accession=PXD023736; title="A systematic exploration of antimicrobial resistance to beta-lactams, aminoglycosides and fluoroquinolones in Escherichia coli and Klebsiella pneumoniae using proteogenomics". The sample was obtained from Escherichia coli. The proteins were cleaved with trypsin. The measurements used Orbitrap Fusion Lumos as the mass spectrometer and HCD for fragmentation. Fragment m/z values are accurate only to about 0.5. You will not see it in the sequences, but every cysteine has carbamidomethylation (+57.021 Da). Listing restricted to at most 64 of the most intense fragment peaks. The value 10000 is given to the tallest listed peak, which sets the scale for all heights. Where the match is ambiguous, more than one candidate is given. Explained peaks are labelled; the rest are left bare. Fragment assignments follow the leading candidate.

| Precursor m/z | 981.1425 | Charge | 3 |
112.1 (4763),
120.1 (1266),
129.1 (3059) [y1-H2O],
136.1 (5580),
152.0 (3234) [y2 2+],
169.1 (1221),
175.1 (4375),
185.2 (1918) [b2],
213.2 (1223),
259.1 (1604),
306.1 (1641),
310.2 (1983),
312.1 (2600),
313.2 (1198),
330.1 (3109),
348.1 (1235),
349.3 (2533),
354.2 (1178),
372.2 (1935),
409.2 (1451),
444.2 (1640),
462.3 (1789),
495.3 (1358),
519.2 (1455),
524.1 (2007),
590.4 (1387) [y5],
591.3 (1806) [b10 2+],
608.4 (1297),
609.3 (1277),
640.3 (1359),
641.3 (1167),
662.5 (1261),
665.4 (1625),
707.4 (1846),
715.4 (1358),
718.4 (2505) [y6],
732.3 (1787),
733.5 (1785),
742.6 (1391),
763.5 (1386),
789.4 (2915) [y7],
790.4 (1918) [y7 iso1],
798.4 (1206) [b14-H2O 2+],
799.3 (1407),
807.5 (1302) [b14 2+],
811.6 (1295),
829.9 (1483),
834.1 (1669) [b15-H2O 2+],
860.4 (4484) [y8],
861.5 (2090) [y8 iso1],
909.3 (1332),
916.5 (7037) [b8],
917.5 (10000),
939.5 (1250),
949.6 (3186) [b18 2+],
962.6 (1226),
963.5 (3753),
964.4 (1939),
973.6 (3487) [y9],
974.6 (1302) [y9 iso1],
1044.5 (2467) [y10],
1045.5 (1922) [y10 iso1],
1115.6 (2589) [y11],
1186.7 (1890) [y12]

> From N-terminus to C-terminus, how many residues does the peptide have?
28 residues long.

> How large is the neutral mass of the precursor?
Multiplying (m/z − 1.00728) by 3 gives a neutral mass of 2940.406 Da.

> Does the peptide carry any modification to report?
Yes, the peptide carries oxidation on M4.

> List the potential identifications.
#1 LAQM[+15.9949]QQLSHQDDDSAAAAALAAQTGERK | almost certain, 99%

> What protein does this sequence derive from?
Protein translocase subunit SecA (secA, Q8X996), residues 851 to 878.